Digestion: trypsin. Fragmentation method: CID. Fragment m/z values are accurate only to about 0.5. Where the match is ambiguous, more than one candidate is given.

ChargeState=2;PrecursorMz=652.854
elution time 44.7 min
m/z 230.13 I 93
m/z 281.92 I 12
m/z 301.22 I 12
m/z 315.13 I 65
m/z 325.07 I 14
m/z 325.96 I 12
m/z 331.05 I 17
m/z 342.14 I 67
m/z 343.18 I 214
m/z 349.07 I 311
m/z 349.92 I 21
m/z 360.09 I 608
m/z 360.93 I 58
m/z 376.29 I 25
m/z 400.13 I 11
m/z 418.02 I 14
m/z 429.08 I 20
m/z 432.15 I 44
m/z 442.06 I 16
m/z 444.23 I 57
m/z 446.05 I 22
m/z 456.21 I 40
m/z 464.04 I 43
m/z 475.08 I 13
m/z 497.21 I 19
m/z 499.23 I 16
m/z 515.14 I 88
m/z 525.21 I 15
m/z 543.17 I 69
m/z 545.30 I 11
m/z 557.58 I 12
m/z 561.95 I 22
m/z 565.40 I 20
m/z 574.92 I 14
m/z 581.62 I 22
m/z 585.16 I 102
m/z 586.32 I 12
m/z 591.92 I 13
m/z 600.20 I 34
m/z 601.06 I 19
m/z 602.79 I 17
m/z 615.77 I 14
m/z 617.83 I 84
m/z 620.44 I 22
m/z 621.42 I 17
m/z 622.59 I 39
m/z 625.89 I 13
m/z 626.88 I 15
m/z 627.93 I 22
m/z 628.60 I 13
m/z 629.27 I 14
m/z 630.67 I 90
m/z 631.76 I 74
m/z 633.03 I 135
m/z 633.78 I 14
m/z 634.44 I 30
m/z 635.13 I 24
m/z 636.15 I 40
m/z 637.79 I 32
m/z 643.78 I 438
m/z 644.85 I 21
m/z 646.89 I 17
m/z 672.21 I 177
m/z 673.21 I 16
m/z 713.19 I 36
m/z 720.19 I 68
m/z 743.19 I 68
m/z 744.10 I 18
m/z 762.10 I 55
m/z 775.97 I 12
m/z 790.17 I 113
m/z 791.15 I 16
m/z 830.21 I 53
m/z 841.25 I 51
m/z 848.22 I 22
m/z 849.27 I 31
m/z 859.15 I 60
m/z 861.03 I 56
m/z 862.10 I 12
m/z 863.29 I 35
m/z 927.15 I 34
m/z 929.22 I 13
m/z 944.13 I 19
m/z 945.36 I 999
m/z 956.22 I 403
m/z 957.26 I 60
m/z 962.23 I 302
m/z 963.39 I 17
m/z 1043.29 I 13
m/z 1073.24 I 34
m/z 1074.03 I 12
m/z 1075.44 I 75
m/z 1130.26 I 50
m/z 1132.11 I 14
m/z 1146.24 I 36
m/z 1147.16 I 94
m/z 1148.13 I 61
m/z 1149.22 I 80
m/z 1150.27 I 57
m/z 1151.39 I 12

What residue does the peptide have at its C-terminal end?
Arginine (R).

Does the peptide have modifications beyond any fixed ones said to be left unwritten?
Yes: a TMT 6/10/11-plex tag on the N-terminus.

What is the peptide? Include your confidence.
  (+229.16)-LTVEASDQGR, probability 99%

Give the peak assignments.
315.13 a(1)
343.18 b(1)
360.09 y(3)
360.93 y(3) isotope
444.23 b(2)
515.14 a(3)
543.17 b(3)
561.95 y(5)
633.03 y(6)
643.78 precursor-H2O 2+
672.21 b(4)
673.21 b(4) isotope
743.19 b(5)
762.10 y(7)
830.21 b(6)
945.36 b(7)
962.23 y(9)
963.39 y(9) isotope
1130.26 b(9)

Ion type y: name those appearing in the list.
y3, y5, y6, y7 and y9.

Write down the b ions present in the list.
b1, b2, b3, b4, b5, b6, b7 and b9.